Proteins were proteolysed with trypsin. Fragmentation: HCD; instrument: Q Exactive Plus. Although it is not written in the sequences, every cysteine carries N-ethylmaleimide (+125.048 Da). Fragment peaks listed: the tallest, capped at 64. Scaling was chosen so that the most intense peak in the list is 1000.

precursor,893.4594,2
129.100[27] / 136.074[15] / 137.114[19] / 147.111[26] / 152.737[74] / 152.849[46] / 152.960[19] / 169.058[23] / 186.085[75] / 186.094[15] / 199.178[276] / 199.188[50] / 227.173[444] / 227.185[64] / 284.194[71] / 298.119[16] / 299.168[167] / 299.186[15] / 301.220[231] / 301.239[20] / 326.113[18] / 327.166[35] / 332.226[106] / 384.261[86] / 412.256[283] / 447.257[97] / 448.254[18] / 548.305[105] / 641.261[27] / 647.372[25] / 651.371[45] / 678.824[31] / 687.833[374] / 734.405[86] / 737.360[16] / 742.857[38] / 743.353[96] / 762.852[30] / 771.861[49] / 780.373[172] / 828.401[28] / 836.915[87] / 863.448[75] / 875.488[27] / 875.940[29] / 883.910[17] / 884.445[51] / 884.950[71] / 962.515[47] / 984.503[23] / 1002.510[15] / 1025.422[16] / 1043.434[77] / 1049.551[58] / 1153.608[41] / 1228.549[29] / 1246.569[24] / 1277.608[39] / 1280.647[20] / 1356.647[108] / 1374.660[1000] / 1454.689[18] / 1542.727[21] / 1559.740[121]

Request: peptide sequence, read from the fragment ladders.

From precursor m/z 893.4594 and charge 2+, the neutral mass comes to 1784.904 Da.

Reading from the C-terminal end, the y series starts at water plus a proton (19.018):
y1 147.111: +128.093 = K
y3 332.226: +185.115 = a gap that fits G + K (order open)
y4 447.257: +115.031 = a gap consistent with D
y5 548.305: +101.048 = T
y6 647.372: +99.067 = V
y7 734.405: +87.033 = S
y8 863.448: +129.043 = E
y9 962.515: +99.067 = V
y10 1049.551: +87.036 = S
y11 1277.608: +228.057 = C(+125.05)
y12 1374.660: +97.052 = P
y14 1559.740: +185.080 = a gap that fits A + N, or G + Q (order open)
Delta mass, final y ion to intact peptide (MH+): 226.17 = a gap consistent with L/I + L/I

Reading from the N-terminal end, the b series starts at a proton (1.007):
b2 227.173: +226.166 = a gap consistent with L/I + L/I
b3 284.194: +57.021 = G
b4 412.256: +128.062 = Q
b6 737.360: +325.104 = a gap that fits C(+125.05) + P (order open)
b 1454.689: +717.329 = an unassigned stretch
What is left from the last b ion to MH+ less water: 313.21 = an unassigned stretch

Putting the steps together: (226.166 Da)GQPCSVESVT(115.031 Da)(185.115 Da)K. This is not a full sequence.

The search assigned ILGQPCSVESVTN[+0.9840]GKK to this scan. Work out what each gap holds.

- IL: calculated 226.168, observed 226.166
- N[+0.9840]: calculated 115.027, observed 115.031
- GK: calculated 185.116, observed 185.115
Calculated mass 1784.898 Da; observed 1784.904 Da.

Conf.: 0.99
Interpreted peaks: 147.11 y1, 199.18 a2, 227.17 b2, 284.19 b3, 332.23 y3, 384.26 a4, 412.26 b4, 447.26 y4, 548.31 y5, 641.26 int PCSVE, 647.37 y6, 678.82 y12-H2O²⁺, 687.83 y12²⁺, 734.41 y7, 737.36 b6, 742.86 y13-H2O²⁺, 743.35 y13-NH3²⁺, 771.86 y14-NH3²⁺, 780.37 y14²⁺, 828.40 y15-NH3²⁺, 836.92 y15²⁺, 863.45 y8, 884.45 prec-H2O²⁺, 884.95 prec-NH3²⁺, 962.52 y9, 1049.55 y10, 1277.61 y11, 1356.65 y12-H2O, 1374.66 y12, 1454.69 b13, 1559.74 y14